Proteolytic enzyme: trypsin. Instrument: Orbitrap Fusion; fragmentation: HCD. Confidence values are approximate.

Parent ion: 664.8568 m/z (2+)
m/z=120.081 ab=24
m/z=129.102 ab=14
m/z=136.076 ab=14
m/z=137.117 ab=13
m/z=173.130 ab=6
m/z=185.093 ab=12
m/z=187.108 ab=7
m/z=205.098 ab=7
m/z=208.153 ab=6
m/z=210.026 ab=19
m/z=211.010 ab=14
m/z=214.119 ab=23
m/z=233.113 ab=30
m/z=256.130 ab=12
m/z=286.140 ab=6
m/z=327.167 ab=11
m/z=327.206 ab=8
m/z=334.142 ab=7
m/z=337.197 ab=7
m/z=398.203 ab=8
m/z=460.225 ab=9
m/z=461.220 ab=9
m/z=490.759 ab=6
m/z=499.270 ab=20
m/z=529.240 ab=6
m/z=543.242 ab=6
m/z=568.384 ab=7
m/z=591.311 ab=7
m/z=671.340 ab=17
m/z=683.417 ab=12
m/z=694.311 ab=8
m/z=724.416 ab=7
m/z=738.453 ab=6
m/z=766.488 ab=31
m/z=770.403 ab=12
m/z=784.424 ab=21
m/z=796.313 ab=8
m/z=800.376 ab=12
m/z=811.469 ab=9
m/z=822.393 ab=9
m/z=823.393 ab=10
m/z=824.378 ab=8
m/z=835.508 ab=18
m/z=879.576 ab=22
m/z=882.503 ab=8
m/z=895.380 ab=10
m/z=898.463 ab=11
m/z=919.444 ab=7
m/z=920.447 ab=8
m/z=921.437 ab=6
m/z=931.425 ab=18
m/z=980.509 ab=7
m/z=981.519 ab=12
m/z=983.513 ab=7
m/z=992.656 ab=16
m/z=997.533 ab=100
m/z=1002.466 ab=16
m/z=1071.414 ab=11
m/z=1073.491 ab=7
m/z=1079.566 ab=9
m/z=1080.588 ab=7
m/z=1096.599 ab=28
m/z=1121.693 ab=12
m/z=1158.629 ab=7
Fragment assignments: 233.113 y2; 214.119 b2; 327.206 b3; 568.384 b5; 683.417 b6; 811.469 b7; 882.503 b8; 997.533 b9; 499.270 b9 2+; 1096.599 b10; 980.509 b9-NH3; 490.759 b9-NH3 2+; 1079.566 b10-NH3; 286.140 internal ADV
Sequences that fit:
  VNLKLDQADVVD | 99%
PTMs: none; Calculated monoisotopic mass: 1327.6983 Da; Precursor error: +0.5 ppm; Matched intensity: 33%; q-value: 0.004; Cleavage: one end was not made by the enzyme; Order not shown by the fragments: V1-N2, K4-L5, V11-D12